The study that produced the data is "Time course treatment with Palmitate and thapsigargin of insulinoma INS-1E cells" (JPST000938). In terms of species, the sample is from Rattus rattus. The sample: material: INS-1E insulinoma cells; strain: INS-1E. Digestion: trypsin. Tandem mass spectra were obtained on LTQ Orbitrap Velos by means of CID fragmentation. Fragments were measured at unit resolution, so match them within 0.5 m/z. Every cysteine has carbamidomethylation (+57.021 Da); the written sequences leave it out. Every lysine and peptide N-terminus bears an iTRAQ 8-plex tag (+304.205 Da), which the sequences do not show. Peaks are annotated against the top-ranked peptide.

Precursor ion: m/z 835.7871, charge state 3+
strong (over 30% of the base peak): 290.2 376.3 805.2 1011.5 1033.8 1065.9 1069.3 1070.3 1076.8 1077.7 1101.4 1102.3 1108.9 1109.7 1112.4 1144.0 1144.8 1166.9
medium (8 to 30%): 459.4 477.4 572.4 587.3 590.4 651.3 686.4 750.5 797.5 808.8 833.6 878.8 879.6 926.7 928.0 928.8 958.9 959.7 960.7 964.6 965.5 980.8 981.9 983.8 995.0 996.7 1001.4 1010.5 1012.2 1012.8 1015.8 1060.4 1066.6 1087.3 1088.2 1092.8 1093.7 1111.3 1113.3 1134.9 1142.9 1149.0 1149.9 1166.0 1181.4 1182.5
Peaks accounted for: 290.2 = y2, 651.3 = y5, 750.5 = y6, 958.9 = y14++, 1065.9 = y16++, 376.3 = b1, 477.4 = b2, 590.4 = b3, 833.6 = b6, 980.8 = b7, 1093.7 = b8, 878.8 = b11++, 928.0 = b12++, 1108.9 = b15++, 459.4 = b2-H2O, 572.4 = b3-H2O, 805.2 = b10-H2O++
Peptide: ATIGADFLTKEVM[+15.9949]VDDR
Confidence: 99%
PTMs: oxidation on M13; Theoretical neutral mass: 2504.3406 Da; Intensity explained: 31%; Cleavages seen: 9 of 16; Precursor neutral mass: 2504.339 Da